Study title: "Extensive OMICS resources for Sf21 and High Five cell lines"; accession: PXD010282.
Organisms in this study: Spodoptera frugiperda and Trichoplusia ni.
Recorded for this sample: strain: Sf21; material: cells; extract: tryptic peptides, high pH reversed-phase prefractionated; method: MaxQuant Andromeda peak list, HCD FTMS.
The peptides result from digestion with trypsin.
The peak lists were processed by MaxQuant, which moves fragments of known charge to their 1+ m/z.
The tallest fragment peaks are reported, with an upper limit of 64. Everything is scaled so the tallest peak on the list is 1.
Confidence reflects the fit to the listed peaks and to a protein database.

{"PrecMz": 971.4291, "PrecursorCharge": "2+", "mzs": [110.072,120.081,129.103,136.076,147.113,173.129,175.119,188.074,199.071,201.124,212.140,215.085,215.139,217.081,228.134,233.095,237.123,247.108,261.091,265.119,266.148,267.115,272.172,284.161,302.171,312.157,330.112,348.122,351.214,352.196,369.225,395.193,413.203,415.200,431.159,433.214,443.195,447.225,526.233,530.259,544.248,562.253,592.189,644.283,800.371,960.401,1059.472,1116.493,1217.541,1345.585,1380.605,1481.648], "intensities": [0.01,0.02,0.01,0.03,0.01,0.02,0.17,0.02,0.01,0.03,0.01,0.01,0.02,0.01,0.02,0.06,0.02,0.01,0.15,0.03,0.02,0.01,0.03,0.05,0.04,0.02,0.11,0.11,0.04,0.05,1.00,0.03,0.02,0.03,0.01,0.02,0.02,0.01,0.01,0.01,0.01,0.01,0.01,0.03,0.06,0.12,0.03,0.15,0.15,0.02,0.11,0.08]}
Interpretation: MESLTYTGVC[Carbamidomethyl]GVC[Carbamidomethyl]DPPR, probability 99%
Elemental formula: C80H128N22O28S3
Precursor error: +0.3 ppm
Matched intensity: 89%
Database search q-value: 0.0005
Stretches of unproven order: M1-E2, G11-V12, C13-D14
Interpreted peaks: 136.076 = Y immonium, 173.129 = int(SL-CO), 175.119 = y1, 199.071 = int(ES-H2O), 201.124 = int(SL), 215.139 = int(LT), 217.081 = int(ES), 233.095 = a2, 237.123 = int(TY-CO), 247.108 = int(TY-H2O), 261.091 = b2, 265.119 = int(TY), 272.172 = y2, 284.161 = int(SLT-H2O), 302.171 = int(SLT), 330.112 = b3-H2O, 348.122 = b3, 351.214 = y3-H2O, 352.196 = y3-NH3, 369.225 = y3, 443.195 = b4-H2O, 544.248 = b5-H2O, 562.253 = b5, 644.283 = y5, 800.371 = y7, 960.401 = y8, 1059.472 = y9, 1116.493 = y10, 1217.541 = y11, 1380.605 = y12, 1481.648 = y13